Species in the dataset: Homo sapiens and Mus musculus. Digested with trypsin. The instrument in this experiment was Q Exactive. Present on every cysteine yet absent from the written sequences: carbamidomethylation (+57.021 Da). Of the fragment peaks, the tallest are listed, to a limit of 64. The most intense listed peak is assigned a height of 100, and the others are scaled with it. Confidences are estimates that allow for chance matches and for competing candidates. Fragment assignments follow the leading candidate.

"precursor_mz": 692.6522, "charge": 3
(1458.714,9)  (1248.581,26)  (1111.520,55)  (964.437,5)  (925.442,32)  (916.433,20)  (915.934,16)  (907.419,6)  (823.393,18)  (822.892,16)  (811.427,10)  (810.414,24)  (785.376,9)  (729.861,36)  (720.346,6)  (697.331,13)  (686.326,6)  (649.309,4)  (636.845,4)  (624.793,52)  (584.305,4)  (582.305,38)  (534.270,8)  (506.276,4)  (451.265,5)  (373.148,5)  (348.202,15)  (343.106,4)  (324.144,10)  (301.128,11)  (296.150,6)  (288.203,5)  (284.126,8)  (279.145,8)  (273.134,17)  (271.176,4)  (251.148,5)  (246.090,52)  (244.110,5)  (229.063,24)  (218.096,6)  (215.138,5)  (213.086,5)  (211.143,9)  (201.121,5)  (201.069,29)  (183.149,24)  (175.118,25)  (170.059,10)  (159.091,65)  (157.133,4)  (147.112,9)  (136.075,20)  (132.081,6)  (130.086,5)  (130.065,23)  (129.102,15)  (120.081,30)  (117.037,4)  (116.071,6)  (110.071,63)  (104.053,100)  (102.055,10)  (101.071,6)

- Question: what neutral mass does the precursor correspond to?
  Multiplying (m/z − 1.00728) by 3 gives a neutral mass of 2074.935 Da.

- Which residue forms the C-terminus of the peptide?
  Arginine, written R.

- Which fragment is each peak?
  175.118: y1 +R, 288.203: y2 +I, 451.265: y3 +Y, 582.305: y4 +M, 697.331: y5 +D, 810.414: y6 +L, 925.442: y7 +D, 1111.520: y8 +W, 1248.581: y9 +H, 624.793: y9^2+, 1458.714: y11 +PI, 729.861: y11^2+, 822.892: y13^2+ +GE, 915.934: y14^2+ +W, 246.090: b2 +MN, 271.176: y2-NH3, 785.376: y12-H2O^2+, 964.437: y15-NH3^2+, 229.063: b2-NH3, 218.096: a2, 183.149: int PI-CO, 211.143: int PI, 244.110: int WG, 251.148: int IH, 273.134: int NW-CO, 284.126: int GEP, 296.150: int HW-CO, 301.128: int NW, 324.144: int HW, 348.202: int PIH, 373.148: int WGE, 649.309: int PIHWD, 102.055: immonium E, 104.053: immonium M, 110.071: immonium H, 136.075: immonium Y, 159.091: immonium W, 823.393: y13^2+ iso1, 916.433: y14^2+ iso1

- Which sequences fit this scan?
  MNWGEPIHWDLDMYIR
How sure: 99%

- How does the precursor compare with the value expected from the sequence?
  Compared with the calculated m/z (692.6537), the error amounts to -2.2 ppm.